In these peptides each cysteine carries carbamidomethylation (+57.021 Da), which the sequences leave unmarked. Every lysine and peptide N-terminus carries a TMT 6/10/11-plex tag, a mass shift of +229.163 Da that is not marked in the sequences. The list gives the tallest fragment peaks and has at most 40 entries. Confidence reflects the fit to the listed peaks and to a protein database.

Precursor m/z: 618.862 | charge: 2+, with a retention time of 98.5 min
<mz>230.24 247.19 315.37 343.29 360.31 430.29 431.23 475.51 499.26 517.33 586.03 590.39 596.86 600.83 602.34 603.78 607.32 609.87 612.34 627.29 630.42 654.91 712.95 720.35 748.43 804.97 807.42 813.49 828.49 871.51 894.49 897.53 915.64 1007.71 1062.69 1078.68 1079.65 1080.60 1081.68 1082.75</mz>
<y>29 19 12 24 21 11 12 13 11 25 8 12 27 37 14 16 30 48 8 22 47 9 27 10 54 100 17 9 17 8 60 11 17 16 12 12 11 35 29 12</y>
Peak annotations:
  315.37 a1+
  343.29 b1+
  430.29 b2+
  499.26 b3-H2O+
  517.33 b3+
  607.32 y5+
  609.87 precursor-H2O++
  612.34 b4-H2O+
  630.42 b4+
  720.35 y6+
  807.42 y7+
  828.49 b6+
  894.49 y8+
  897.53 b7-H2O+
  915.64 b7+
  1062.69 b8+
Proposed peptide: LSSLPTSFR, 99%
Cleavages seen: 7 of 8
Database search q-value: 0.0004
Protein match: Aldose reductase B (PAPYR_4129, A0ABQ8UNY3)
Taxon: Paratrimastix pyriformis
Order taken from the database: P5-T6

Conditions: Sample organism: Paratrimastix pyriformis. Sample details: material: cells; tmt channels: differential centrifugation subcellular fractions (LOPIT). The enzyme used for digestion was trypsin. Acquisition: CID on Orbitrap Fusion. Fragment tolerance: 0.5 m/z.